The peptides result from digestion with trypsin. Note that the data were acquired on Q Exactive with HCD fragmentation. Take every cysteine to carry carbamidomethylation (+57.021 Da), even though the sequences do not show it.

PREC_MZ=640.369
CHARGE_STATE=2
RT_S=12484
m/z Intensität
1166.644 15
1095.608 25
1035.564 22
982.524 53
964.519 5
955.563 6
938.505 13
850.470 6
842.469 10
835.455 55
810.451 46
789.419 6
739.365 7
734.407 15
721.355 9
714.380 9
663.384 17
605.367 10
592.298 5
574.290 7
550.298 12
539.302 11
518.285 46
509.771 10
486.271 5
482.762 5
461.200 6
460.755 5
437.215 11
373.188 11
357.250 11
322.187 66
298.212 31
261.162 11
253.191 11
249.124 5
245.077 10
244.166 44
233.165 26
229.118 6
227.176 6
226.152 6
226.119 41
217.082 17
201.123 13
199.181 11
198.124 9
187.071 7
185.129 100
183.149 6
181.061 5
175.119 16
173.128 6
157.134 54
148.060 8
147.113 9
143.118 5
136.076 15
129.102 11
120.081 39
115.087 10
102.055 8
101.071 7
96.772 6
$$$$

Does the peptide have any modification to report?
Negative.

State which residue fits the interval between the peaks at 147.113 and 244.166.
Gap 97.053: proline (P), residue mass 97.053.

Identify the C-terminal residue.
Lysine, written K.

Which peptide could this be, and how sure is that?
IALFTETFLPK
Confidence: high, 99%

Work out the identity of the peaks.
102.06 imm E, 120.08 imm F, 129.10 y1-18, 147.11 y1, 157.13 a2, 185.13 b2, 233.17 int. LF-28, 244.17 y2, 249.12 int. FT, 261.16 int. LF, 298.21 b3, 357.25 y3, 482.76 y8-18^2, 539.30 y9-18^2, 605.37 y5, 734.41 y6, 835.46 y7, 964.52 y8-18, 982.52 y8, 1095.61 y9, 1166.64 y10

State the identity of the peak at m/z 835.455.
Peak m/z 835.455 -> y7: the last 7 residues (TETFLPK), charge 1+.

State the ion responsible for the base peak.
mz=185.129; ion=b2; description=the first 2 residues (IA), charge 1+